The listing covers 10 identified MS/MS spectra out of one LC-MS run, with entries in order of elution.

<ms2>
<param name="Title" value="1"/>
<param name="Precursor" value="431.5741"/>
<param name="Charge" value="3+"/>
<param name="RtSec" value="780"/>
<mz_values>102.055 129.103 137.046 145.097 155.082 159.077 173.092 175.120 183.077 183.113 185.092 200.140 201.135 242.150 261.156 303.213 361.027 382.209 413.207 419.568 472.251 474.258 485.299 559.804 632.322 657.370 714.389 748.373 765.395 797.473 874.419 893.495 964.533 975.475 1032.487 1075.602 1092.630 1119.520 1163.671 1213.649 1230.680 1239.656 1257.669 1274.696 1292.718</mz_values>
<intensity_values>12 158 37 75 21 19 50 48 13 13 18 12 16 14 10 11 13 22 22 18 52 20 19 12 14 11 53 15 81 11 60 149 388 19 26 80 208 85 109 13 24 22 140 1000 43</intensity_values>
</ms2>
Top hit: EAKAKGTFRER (99%)
Intensity explained: 38% | Order not shown by the fragments: G6-E10
Peak assignments: 175.120 y1 | 765.395 y6 | 893.495 y7 | 964.533 y8 | 1092.630 y9 | 1163.671 y10 | 559.804 b10^2 | 748.373 y6-NH3 | 474.258 y8-NH3^2 | 1075.602 y9-NH3 | 183.077 b2-H2O | 382.209 b4-H2O | 102.055 a1 | 173.092 a2 | 1292.718 parent

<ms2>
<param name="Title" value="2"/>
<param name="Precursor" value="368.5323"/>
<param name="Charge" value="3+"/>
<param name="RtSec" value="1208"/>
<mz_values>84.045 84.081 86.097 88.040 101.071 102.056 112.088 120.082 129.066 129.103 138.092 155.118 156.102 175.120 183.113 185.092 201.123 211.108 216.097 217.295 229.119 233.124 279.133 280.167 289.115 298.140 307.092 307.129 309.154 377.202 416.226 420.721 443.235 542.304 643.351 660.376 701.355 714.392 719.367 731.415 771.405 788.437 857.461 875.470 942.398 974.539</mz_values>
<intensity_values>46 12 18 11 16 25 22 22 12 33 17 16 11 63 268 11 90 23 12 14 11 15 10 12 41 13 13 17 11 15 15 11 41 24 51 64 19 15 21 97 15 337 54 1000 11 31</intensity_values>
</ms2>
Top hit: EVSGATVRER (99%)
Intensity explained: 77% | Order not shown by the fragments: V7-E9
Peak assignments: 175.120 y1 | 280.167 y4^2 | 660.376 y5 | 731.415 y6 | 788.437 y7 | 875.470 y8 | 974.539 y9 | 229.119 b2 | 443.235 y3-NH3 | 542.304 y4-NH3 | 643.351 y5-NH3 | 714.392 y6-NH3 | 771.405 y7-NH3 | 857.461 y8-H2O | 211.108 b2-H2O | 298.140 b3-H2O | 102.056 a1 | 201.123 a2 | 101.071 int. GA-CO | 129.066 int. GA | 216.097 int. SGA | 84.045 Imm-E-H2O | 112.088 Imm-R-NH3

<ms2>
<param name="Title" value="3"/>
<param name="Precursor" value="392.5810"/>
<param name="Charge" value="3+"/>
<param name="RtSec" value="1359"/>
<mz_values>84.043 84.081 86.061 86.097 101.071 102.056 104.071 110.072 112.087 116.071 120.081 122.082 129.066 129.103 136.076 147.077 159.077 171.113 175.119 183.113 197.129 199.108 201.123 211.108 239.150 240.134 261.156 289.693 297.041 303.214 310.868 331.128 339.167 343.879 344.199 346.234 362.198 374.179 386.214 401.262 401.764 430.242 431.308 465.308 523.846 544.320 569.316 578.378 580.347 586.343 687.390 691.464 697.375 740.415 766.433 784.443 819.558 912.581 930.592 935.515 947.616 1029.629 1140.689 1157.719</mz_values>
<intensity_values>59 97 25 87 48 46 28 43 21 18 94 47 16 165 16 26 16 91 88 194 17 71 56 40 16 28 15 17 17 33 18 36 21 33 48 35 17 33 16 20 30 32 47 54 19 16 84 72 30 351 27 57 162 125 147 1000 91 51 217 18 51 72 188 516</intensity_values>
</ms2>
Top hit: EVQKLFKRK (99%)
Intensity explained: 27% | Order not shown by the fragments: none
Peak assignments: 303.214 y2 | 431.308 y3 | 578.378 y4 | 289.693 y4^2 | 691.464 y5 | 346.234 y5^2 | 819.558 y6 | 947.616 y7 | 523.846 y8^2 | 1029.629 b8 | 129.103 y1-H2O | 401.764 y6-NH3^2 | 930.592 y7-NH3 | 211.108 b2-H2O | 339.167 b3-H2O | 580.347 b5-H2O | 102.056 a1 | 201.123 a2 | 84.081 Imm-K-NH3 | 86.097 Imm-L/I | 101.071 Imm-Q | 112.087 Imm-R-NH3 | 120.081 Imm-F

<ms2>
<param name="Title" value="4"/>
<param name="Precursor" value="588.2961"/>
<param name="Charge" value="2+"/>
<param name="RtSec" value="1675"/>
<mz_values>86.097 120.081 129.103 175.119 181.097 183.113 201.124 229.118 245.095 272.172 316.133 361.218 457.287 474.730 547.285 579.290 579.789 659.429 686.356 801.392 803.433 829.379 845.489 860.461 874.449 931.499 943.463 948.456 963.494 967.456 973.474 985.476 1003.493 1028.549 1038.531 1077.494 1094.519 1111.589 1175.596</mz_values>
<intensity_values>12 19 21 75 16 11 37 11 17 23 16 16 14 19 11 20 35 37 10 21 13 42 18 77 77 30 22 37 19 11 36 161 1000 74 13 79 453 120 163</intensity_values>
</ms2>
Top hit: M(+15.99)PAGSQQVSVR (90%)
Intensity explained: 13% | Order not shown by the fragments: S5-V8, S9-V10
Peak assignments: 175.119 y1 | 361.218 y3 | 803.433 y7 | 860.461 y8 | 931.499 y9 | 1028.549 y10 | 245.095 b2 | 316.133 b3 | 181.097 b2-CH4SO | 579.290 parent-H2O^2 | 579.789 parent-NH3^2

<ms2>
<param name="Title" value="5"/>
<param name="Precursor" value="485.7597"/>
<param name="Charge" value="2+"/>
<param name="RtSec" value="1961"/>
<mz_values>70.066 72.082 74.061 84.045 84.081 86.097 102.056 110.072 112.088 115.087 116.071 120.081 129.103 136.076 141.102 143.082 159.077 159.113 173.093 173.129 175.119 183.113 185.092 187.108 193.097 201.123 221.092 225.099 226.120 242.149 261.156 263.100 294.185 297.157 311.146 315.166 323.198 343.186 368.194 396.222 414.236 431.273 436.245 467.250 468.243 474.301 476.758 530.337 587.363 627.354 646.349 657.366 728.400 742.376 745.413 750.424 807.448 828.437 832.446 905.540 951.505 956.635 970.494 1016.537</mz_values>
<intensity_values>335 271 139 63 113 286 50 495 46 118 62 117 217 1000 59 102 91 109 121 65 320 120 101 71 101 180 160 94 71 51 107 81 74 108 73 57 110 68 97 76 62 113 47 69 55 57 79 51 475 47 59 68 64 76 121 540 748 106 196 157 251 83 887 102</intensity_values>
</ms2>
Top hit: YGYGVQKR (99%)
Intensity explained: 40% | Order not shown by the fragments: Q6-K7
Peak assignments: 175.119 y1 | 431.273 y3 | 530.337 y4 | 587.363 y5 | 294.185 y5^2 | 750.424 y6 | 807.448 y7 | 221.092 b2 | 193.097 a2 | 476.758 parent-H2O^2 | 72.082 Imm-V | 84.045 Imm-Q-NH3 | 84.081 Imm-K-NH3 | 112.088 Imm-R-NH3 | 136.076 Imm-Y

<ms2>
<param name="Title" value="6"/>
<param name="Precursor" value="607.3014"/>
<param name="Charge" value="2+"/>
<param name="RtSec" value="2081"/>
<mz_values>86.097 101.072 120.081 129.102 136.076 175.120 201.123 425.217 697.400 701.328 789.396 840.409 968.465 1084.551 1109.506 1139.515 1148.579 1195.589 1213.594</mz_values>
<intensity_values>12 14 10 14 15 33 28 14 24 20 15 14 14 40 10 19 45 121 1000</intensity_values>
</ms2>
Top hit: EVQRFEYSR (90%)
Intensity explained: 83% | Order not shown by the fragments: V2-R4, F5-E6, Y7-S8
Peak assignments: 175.120 y1 | 425.217 y3 | 701.328 y5 | 1084.551 y8 | 789.396 b6 | 840.409 y6-NH3 | 968.465 y7-NH3 | 201.123 a2 | 1213.594 parent | 101.072 Imm-Q | 120.081 Imm-F | 136.076 Imm-Y

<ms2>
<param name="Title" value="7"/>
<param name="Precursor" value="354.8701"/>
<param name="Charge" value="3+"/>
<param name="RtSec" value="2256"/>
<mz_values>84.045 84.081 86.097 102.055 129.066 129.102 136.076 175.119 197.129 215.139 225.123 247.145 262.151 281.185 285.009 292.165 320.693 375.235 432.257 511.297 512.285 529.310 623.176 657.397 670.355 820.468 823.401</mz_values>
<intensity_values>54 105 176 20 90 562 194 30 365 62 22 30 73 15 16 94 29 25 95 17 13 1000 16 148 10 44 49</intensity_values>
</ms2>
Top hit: EIYKPGLSR (99%)
Intensity explained: 62% | Order not shown by the fragments: E1-I2, Y3-K4
Peak assignments: 175.119 y1 | 262.151 y2 | 375.235 y3 | 432.257 y4 | 529.310 y5 | 820.468 y7 | 511.297 y5-H2O | 512.285 y5-NH3 | 320.693 y6-NH3^2 | 225.123 b2-H2O | 670.355 b6-H2O | 102.055 a1 | 215.139 a2 | 292.165 int. YK | 84.045 Imm-E-H2O | 84.081 Imm-K-NH3 | 86.097 Imm-L/I | 136.076 Imm-Y

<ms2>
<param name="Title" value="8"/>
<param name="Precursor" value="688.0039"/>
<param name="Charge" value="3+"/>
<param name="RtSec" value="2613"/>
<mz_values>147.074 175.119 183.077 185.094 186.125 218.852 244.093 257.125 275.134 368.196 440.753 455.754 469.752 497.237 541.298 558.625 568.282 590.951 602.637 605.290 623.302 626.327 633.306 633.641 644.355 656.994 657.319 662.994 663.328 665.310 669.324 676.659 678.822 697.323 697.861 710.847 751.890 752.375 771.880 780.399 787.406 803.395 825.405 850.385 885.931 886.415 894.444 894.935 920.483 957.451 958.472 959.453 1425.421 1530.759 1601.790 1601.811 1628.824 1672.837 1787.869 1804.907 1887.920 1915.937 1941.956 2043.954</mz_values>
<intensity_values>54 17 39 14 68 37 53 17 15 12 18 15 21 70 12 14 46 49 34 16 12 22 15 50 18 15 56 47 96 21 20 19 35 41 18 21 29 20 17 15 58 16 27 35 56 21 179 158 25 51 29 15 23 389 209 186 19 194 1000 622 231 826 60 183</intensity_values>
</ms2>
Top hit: (-17.03)-QAGKEAEKLGQGVNHAADQAG (99%)
Intensity explained: 69% | Order not shown by the fragments: Q1-A2, G3-K4, G10-H15, A20-G21
Peak assignments: 147.074 y2 | 275.134 y3 | 183.077 b2 | 368.196 b4 | 497.237 b5 | 568.282 b6 | 697.323 b7 | 825.405 b8 | 469.752 b9^2 | 1530.759 b15 | 1601.811 b16 | 1672.837 b17 | 1787.869 b18 | 894.444 b18^2 | 1915.937 b19 | 958.472 b19^2 | 257.125 y3-H2O | 1804.907 y18-H2O | 920.483 b9-H2O | 885.931 b18-NH3^2 | 669.324 a7 | 186.125 int. GK | 244.093 int. DQ

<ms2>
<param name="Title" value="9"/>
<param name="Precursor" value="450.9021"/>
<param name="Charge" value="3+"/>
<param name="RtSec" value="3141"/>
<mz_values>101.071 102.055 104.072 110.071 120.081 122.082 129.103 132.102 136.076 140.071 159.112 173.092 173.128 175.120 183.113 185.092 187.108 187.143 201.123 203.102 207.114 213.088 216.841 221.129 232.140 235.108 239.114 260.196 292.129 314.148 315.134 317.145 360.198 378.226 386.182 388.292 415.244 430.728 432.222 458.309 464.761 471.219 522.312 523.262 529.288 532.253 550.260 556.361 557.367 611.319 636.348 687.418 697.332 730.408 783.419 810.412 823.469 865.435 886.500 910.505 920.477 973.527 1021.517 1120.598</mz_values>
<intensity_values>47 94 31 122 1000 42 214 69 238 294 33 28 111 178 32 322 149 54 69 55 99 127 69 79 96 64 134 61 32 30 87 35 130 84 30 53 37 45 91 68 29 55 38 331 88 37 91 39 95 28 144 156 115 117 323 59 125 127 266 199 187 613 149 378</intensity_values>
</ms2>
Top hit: ETVTHFIYQGR (90%)
Intensity explained: 51% | Order not shown by the fragments: none
Peak assignments: 175.120 y1 | 232.140 y2 | 360.198 y3 | 523.262 y4 | 636.348 y5 | 783.419 y6 | 920.477 y7 | 1021.517 y8 | 1120.598 y9 | 611.319 y10^2 | 213.088 b2-H2O | 550.260 b5-H2O | 697.332 b6-H2O | 810.412 b7-H2O | 102.055 a1 | 203.102 a2 | 173.128 int. TV-CO | 183.113 int. TV-H2O | 201.123 int. TV | 239.114 int. TH | 292.129 int. YQ | 386.182 int. THF | 101.071 Imm-Q | 110.071 Imm-H | 120.081 Imm-F | 136.076 Imm-Y

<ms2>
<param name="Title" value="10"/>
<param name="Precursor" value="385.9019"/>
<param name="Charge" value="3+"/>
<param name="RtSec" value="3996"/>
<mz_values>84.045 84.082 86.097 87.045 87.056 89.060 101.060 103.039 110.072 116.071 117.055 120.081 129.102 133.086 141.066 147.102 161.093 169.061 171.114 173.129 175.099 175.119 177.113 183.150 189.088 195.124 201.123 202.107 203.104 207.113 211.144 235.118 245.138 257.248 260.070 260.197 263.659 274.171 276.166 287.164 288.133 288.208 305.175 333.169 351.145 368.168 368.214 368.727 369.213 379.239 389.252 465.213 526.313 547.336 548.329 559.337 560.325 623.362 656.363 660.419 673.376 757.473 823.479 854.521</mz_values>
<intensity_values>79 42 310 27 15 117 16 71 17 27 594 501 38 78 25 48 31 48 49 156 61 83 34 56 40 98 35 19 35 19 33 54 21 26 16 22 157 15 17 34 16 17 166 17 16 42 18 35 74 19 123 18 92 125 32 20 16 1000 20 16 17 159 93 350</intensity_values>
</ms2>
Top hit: TSLPPLPFKR (98%)
Intensity explained: 30% | Order not shown by the fragments: T1-S2, P7-K9
Peak assignments: 175.119 y1 | 547.336 y4 | 274.171 y4^2 | 660.419 y5 | 757.473 y6 | 379.239 y6^2 | 854.521 y7 | 189.088 b2 | 161.093 a2 | 84.082 Imm-K-NH3 | 86.097 Imm-L/I | 120.081 Imm-F

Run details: The sample is from Homo sapiens. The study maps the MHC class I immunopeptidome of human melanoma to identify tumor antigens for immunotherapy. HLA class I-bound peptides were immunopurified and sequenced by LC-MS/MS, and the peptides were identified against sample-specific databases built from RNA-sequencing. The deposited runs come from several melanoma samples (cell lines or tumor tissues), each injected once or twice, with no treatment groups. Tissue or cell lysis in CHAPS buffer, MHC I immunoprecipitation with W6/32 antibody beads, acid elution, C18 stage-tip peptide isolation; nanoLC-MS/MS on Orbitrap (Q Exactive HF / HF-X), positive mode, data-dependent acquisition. Conditions of this sample: extract: MHC class I immunoprecipitated peptides. No protease step here; the peptides were measured undigested.